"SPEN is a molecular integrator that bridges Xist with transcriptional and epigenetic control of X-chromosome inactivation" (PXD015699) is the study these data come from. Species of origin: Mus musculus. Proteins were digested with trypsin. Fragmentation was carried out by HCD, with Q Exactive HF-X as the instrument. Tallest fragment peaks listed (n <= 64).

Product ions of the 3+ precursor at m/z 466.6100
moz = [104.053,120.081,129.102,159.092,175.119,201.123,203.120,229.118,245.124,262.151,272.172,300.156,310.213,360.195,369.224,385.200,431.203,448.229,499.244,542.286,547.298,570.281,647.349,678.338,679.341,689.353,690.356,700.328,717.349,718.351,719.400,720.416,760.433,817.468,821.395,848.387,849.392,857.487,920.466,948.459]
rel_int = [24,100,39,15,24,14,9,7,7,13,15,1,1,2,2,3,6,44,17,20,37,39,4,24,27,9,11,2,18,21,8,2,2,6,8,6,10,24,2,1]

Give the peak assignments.
mz,ion
175.119,y1 +R
272.172,y2 +P
647.349,y5 +FVE
760.433,y6 +L
857.487,y7 +P
229.118,b2 +VE
300.156,b3 +A
201.123,a2
120.081,imm(F)

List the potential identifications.
VEALKPLFVEPR
Estimated probability: 99%

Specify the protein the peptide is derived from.
Regulator of telomere elongation helicase 1 (Rtel1, Q0VGM9), residues 582 to 593.

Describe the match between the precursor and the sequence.
Theory gives m/z 466.6099; the error is then +0.2 ppm.

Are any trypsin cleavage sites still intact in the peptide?
Missed cleavages: none.